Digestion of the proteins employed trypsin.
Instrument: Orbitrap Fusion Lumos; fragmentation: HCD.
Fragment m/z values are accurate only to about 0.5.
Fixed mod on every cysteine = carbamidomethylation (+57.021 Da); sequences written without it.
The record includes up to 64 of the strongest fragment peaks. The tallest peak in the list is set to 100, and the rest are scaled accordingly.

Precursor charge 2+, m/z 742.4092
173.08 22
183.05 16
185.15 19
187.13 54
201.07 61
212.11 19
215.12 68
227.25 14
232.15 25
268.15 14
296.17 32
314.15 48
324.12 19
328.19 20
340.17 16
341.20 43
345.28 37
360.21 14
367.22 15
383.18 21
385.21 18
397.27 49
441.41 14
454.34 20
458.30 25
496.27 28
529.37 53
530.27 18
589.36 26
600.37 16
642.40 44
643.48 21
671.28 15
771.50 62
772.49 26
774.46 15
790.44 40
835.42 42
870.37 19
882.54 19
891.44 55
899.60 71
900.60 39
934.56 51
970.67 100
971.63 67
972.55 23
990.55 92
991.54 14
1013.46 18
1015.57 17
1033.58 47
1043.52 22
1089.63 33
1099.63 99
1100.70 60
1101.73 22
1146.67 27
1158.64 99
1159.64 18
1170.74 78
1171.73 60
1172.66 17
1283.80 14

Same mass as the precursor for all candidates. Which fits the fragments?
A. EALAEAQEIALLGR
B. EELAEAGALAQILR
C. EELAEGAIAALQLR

A, which is EALAEAQEIALLGR. b and y ion matches: 14 for A, 4 for B and 3 for C.

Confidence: 0.99
Interpreted peaks: 173.08 is a2; 183.05 is b2-H2O; 201.07 is b2; 232.15 is y2; 296.17 is b3-H2O; 314.15 is b3; 328.19 is y3-NH3; 345.28 is y3; 367.22 is b4-H2O; 385.21 is b4; 441.41 is y8-H2O++ or y4-NH3; 458.30 is y4; 496.27 is b5-H2O; 529.37 is y5; 530.27 is y5 M+1; 642.40 is y6 or y12++; 771.50 is y7; 772.49 is y7 M+1; 882.54 is y8-NH3; 899.60 is y8; 900.60 is y8 M+1; 970.67 is y9; 971.63 is y9 M+1; 1099.63 is y10; 1100.70 is y10 M+1; 1170.74 is y11; 1171.73 is y11 M+1; 1283.80 is y12